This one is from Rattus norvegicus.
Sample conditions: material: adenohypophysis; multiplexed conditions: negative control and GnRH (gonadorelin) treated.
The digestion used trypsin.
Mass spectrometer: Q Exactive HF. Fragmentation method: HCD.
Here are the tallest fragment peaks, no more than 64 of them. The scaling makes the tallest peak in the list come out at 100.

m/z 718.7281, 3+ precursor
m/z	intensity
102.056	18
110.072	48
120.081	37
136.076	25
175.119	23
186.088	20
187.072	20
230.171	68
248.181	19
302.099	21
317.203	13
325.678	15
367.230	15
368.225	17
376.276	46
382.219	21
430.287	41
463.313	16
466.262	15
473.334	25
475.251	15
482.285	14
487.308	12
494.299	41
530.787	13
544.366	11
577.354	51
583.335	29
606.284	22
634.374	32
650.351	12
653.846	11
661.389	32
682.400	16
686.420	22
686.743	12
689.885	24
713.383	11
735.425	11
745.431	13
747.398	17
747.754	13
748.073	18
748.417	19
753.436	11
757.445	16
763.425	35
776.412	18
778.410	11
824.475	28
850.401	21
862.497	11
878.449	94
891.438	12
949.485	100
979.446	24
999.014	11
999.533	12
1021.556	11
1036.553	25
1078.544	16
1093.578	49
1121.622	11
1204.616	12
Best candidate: (tmt)-LRPIYDYLDN(deam)GNNK(tmt), low
Neutral mass: 2153.162 Da
Marked peaks:
* 136.076 = imm Y
* 230.171 = whole tag
* 376.276 = y1
* 494.299 = b6++
* 661.389 = y4
* 689.885 = b9++
* 747.398 = b10++
* 776.412 = y5
* 891.438 = y6